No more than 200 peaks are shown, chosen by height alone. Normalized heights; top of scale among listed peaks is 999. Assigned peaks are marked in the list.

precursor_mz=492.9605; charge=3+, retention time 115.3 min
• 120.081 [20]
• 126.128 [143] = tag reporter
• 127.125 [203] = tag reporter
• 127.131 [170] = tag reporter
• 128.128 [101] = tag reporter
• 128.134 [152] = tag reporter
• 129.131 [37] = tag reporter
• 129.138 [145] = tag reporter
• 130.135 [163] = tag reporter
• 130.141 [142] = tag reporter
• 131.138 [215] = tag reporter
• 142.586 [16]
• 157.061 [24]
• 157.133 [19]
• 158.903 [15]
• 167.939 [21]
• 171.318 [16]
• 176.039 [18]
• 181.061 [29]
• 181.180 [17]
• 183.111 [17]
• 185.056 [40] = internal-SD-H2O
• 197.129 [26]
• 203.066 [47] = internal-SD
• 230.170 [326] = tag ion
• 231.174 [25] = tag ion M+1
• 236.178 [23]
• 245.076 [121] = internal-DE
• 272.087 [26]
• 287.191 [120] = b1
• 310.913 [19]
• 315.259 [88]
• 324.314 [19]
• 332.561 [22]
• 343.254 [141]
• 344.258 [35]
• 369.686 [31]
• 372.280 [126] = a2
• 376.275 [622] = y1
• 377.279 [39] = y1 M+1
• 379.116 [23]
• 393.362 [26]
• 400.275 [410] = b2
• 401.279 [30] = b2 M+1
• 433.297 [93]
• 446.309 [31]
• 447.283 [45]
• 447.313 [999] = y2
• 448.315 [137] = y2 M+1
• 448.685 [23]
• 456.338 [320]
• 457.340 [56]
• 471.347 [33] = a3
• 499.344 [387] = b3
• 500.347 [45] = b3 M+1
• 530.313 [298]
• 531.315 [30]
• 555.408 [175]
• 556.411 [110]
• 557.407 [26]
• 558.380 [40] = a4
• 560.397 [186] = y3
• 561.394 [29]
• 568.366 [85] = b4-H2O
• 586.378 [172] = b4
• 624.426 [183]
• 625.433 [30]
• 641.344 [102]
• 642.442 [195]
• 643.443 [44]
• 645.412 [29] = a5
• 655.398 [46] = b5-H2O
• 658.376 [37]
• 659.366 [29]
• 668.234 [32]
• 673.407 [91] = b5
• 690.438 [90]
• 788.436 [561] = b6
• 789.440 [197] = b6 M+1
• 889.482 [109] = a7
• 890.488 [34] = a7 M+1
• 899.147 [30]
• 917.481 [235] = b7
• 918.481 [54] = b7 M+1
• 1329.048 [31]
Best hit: [+229.1629]-GLVSSDELAK[+229.1629]
Estimated confidence: 0.99
Also possible: none found
Modifications: a TMT 6/10/11-plex tag on the N-terminus and a TMT 6/10/11-plex tag on K10 | Theoretical neutral mass: 1475.8601 Da | Precursor mass error: -0.3 ppm | Backbone bonds with an ion: 9 of 9 | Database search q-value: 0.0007 | Protein match: Spectrin alpha chain, non-erythrocytic 1 (SPTAN1, Q13813) | Observed mass: 1475.860 Da | Order taken from the database: none

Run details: Taxon: Homo sapiens. Sample details: material: lung tissue; clinical group: never-smoker lung adenocarcinoma without EGFR or ALK alteration; extract: tryptic peptides, high-pH reversed-phase fraction, global proteome; fraction: 12. The proteins had been digested by trypsin. The fragmentation method was HCD, and the measurements were made on Q Exactive.